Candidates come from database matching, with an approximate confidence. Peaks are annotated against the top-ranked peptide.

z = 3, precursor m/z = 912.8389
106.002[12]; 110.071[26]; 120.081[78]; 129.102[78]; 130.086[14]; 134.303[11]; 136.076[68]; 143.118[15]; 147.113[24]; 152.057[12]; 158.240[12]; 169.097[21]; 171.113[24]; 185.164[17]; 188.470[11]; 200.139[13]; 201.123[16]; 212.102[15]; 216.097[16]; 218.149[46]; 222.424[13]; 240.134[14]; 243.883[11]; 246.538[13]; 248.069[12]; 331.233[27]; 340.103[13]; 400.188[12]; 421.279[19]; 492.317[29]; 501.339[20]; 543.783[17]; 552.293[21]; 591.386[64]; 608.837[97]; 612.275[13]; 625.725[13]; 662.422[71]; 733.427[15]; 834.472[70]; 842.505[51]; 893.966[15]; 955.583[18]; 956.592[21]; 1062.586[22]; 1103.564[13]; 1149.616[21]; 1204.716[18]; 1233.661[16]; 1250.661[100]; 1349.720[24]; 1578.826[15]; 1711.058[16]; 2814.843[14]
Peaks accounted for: 129.102: y1-H2O, 130.086: y1-NH3, 143.118: a2, 147.113: y1, 169.097: AP internal, 171.113: b2, 200.139: y2-H2O, 201.123: y2-NH3, 212.102: PN internal, 216.097: SQ internal, 218.149: y2, 331.233: y3, 421.279: PPLI internal, 492.317: PPLIA internal, 501.339: y5, 591.386: b6, 612.275: PNASQN internal, 662.422: b7, 733.427: y7, 834.472: y8, 1062.586: y10, 1149.616: y11, 1250.661: y12, 1349.720: y13
Best candidate: VAPPLIAPNASQNLVTSDLTTMGLIAK with an M+1 precursor
Reliability: 90%
Modifications: none; Elemental formula: C121H207N31O38S; Calculated mass: 2734.4939 Da; Explained intensity: 53%; Backbone bonds with an ion: 13 of 26; Source protein: Zinc finger protein 292 (ZNF292, O60281); Residues the ladder does not order: V1-A2, P3-I6, P8-L14, D18-L19, T21-M22, G23-L24

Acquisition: The sample derives from Homo sapiens. Sample conditions: method: strong cation exchange fractionation; extract: strong cation exchange peptide fraction; fraction: SCX fraction 3. For digestion, trypsin was used. Fragment ions were generated by HCD.